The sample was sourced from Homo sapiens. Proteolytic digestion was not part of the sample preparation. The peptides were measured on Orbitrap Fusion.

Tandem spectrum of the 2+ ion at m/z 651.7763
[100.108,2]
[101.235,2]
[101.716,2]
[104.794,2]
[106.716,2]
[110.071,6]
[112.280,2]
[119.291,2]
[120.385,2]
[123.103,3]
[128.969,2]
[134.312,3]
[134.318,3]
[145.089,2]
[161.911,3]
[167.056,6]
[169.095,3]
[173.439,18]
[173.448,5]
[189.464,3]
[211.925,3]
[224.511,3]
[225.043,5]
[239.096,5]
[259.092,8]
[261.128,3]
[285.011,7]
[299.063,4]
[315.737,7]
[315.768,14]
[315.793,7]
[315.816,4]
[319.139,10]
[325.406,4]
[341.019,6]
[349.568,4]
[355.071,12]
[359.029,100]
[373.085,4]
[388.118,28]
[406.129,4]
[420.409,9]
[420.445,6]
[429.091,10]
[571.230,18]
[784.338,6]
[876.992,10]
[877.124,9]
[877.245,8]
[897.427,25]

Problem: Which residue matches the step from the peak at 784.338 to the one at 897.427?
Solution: That is a gap of 113.089, so it matches leucine or isoleucine (L/I) (residue mass 113.084).

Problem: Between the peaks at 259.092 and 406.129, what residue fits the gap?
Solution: The residue mass of methionine (M) with oxidation is 147.035, which matches the gap of 147.037.

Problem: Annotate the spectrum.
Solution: [(388.12, "b3-H2O"), (897.43, "y7"), (571.23, "y4"), (319.14, "y2"), (259.09, "b2"), (110.07, "imm(H)"), (784.34, "y6"), (406.13, "b3")]

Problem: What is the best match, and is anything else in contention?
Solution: EEM(+15.99)LNVHDHY
Chance of being right: 99%

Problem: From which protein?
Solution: snRNA-activating protein complex subunit 1 (SNAPC1, Q16533), residues 178 to 187.

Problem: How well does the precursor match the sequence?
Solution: The calculated m/z equals 651.7746; accordingly, the error equals +2.6 ppm.

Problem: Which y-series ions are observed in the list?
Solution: y2, y4, y6 and y7.

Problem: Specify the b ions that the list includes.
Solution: b2 and b3.